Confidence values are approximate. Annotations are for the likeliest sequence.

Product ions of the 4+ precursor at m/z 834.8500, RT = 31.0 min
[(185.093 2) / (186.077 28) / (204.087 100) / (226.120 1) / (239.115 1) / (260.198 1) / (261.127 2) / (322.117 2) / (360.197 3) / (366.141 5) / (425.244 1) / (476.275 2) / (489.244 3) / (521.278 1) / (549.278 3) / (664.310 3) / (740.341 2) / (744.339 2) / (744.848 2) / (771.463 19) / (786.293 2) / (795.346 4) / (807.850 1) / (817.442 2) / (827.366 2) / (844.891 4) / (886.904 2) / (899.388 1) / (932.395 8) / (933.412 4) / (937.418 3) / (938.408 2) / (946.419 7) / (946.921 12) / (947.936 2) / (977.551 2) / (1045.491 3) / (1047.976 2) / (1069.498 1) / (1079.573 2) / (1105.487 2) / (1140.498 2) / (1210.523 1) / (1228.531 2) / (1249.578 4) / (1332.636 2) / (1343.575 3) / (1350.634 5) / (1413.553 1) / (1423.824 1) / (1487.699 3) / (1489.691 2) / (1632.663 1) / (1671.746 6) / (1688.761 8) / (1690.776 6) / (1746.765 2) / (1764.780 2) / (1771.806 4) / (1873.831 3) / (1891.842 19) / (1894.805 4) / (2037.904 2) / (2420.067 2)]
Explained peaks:
mz,ion
260.198,y2 +IK
549.278,y4 +C[Carbamidomethyl]E
664.310,y5 +D
795.346,y6 +M
932.395,y7 +H
1045.491,y8 +L
1249.578,y10 +GF
1350.634,y11 +T
1487.699,y12 +H
744.339,y12^2
1140.498,b10
322.117,b3-NH3
740.341,b7-NH3
186.077,HexNAc-H2O
204.087,HexNAc
366.141,HexHexNAc
844.891,Y0^2
946.419,Y1^2
1047.976,Y2^2
1688.761,Y0
1891.842,Y1
2037.904,Y1+Fuc
239.115,internal-HT
946.921,Y1^2 13C
Likeliest peptide: SN[Glycan:HexNAc5Hex3Fuc1]HTGFLHMDC[Carbamidomethyl]EIK (very likely, 90%)
Modified residues: an N-glycan of composition HexNAc5Hex3Fuc1 on N2 and carbamidomethylation on C11; Elemental formula: C135H214N26O67S2; Monoisotopic mass: 3335.3579 Da; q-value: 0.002; From protein: Inactive rhomboid protein 2 (RHBDF2, Q6PJF5); Organism: Homo sapiens; Precursor neutral mass: 3335.371 Da

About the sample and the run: Sample origin: Homo sapiens. Sample conditions: material: cells (anti-HA immunoprecipitate); genotype: HA-iRhom2 wild type; treatment: GFP control; medium: DMEM high glucose with 10% FBS; extract: anti-HA pull-down, on-bead tryptic digest. The peptides come from proteins digested with trypsin. MS instrument: Q Exactive | fragmentation: HCD.